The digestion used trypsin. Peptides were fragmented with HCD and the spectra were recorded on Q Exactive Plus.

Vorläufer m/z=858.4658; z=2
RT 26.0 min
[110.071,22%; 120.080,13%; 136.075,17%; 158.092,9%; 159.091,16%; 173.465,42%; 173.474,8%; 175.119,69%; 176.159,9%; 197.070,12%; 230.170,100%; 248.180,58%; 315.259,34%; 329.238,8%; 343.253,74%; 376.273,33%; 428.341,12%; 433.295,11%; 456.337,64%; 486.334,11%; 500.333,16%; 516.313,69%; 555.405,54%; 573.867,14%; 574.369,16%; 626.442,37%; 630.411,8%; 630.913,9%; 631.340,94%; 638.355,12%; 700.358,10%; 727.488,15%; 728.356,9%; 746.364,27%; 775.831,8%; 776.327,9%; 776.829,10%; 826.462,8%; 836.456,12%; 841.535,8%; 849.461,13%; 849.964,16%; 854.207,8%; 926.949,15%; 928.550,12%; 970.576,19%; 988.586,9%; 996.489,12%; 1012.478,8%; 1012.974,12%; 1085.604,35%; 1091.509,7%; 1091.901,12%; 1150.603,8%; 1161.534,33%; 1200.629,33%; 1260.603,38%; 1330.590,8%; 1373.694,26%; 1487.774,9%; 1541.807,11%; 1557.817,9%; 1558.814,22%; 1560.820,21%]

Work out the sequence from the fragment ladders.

The precursor, m/z 858.4658 with charge state 2+, has neutral mass 1714.917 Da.

y ladder, starting at 19.018 for water plus a proton, read from the C-terminus:
y1 175.119: +156.101 = R
y(n) 516.313: +341.194 = a gap that this step does not resolve
y(n) 631.340: +115.027 = D
y(n) 746.364: +115.024 = perhaps D
y(n) 1161.534: +415.170 = a gap that this step does not resolve
y(n) 1260.603: +99.069 = V
y(n) 1373.694: +113.091 = L/I
Interval from the last y ion to the full peptide (MH+): 342.23 = L/I with the terminal +229.16

b fragments, read from the N-terminus, starting with one proton (1.007):
b1 343.253: +342.246 = L/I with the terminal +229.16
b2 456.337: +113.084 = L/I
b3 555.405: +99.068 = V
b4 626.442: +71.037 = A
b5 727.488: +101.046 = T
b6 841.535: +114.047 = N
b7 970.576: +129.041 = E
b8 1085.604: +115.028 = perhaps D
b9 1200.629: +115.025 = D

What the steps support is [TMT6plex]-LLVATNE[115.028]D[341.194]R; they leave the rest open. Each L may be isoleucine.

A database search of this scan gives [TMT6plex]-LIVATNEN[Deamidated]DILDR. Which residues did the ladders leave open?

115.028: N[Deamidated], 115.027 by calculation
341.194: ILD, 341.195 by calculation
Peptide mass: 1714.930 Da (calculated).

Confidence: firm
Fragment ions:
* 230.170 = intact tag
* 631.340 = y5
* 343.253 = b1
* 175.119 = y1
* 516.313 = y4
* 456.337 = b2
* 555.405 = b3
* 1260.603 = y11
* 626.442 = b4
* 1085.604 = b8
* 315.259 = a1
* 1200.629 = b9
* 1161.534 = y10
* 746.364 = y6
* 1373.694 = y12
* 970.576 = b7
* 849.964 = precursor-NH3++
* 727.488 = b5
* 849.461 = precursor-H2O++
* 428.341 = a2
* 728.356 = y6-H2O
* 158.092 = y1-NH3
* 841.535 = b6